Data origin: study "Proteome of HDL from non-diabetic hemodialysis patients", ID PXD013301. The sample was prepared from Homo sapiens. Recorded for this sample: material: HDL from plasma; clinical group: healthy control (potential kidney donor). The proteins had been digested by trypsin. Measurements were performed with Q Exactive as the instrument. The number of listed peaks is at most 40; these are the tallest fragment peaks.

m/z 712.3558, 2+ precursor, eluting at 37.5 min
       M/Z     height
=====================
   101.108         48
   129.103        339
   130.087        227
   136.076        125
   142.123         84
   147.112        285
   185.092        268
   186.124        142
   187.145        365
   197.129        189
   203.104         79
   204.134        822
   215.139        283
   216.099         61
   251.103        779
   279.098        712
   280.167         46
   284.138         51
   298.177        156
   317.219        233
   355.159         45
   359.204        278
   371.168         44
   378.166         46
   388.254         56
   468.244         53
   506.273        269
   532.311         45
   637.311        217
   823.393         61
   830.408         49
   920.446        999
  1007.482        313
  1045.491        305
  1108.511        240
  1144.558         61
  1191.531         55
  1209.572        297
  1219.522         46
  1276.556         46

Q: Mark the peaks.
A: y3 +PSR 359.204; y4 +F 506.273; y5 +M 637.311; y6 +W 823.393; y7 +P 920.446; y8 +S 1007.482; y10 +TT 1209.572; b2 +IT 215.139; b2-H2O 197.129; b3-H2O 298.177; b10-H2O 1144.558; a2 187.145; int SP 185.092; int TT 203.104; int PW 284.138

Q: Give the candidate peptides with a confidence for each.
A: ITTTSPWMFPSR - high, 99%